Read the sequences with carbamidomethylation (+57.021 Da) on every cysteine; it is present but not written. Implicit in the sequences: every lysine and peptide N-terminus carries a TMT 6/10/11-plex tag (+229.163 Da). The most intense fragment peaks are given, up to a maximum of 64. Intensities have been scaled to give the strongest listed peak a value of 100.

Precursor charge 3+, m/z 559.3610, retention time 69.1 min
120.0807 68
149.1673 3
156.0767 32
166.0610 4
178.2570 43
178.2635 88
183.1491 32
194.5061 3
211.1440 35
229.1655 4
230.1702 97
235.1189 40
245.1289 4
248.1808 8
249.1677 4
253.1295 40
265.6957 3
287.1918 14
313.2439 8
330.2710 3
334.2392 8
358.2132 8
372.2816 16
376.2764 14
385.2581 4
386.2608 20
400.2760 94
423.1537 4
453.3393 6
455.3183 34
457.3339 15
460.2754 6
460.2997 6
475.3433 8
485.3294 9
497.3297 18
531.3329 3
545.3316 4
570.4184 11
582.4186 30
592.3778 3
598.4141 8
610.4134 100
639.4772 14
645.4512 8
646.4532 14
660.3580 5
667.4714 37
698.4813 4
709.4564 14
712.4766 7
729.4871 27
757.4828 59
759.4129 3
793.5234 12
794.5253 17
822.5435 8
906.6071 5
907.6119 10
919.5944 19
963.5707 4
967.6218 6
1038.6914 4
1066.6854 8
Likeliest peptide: GLPLFPLVKPH - 0.99
Modified residues: only the fixed ones
Elemental formula: C77[13C]8H136N16[15N]2O16
Share of listed intensity explained: 71%
Precursor neutral mass: 1675.061 Da
Termini: one end was not made by the enzyme
Fragment assignments: {"156.0767": "y1", "253.1295": "y2", "709.4564": "y4", "822.5435": "y5", "919.5944": "y6", "460.2997": "y6^2", "287.1918": "b1", "400.2760": "b2", "497.3297": "b3", "610.4134": "b4", "757.4828": "b5", "967.6218": "b7", "1066.6854": "b8", "712.4766": "b9^2", "235.1189": "y2-H2O", "592.3778": "y3-H2O", "372.2816": "a2", "582.4186": "a4", "729.4871": "a5", "1038.6914": "a8", "183.1491": "LP-CO internal", "211.1440": "LP internal", "245.1289": "FP internal", "358.2132": "PLF internal", "455.3183": "KP internal", "457.3339": "VK internal", "570.4184": "LVK internal", "667.4714": "PLVK internal", "120.0807": "imm(F)", "230.1702": "tag ion"}

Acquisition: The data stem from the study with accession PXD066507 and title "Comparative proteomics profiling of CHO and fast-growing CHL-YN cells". Sample from Cricetulus griseus. Recorded for this sample: tmt channels: CHO-K1-IgG cells, CHL-YN-IgG cells, lung tissue (triplicates); fraction: 23. The digestion used trypsin. Spectra from Orbitrap Fusion Lumos, fragmentation method HCD.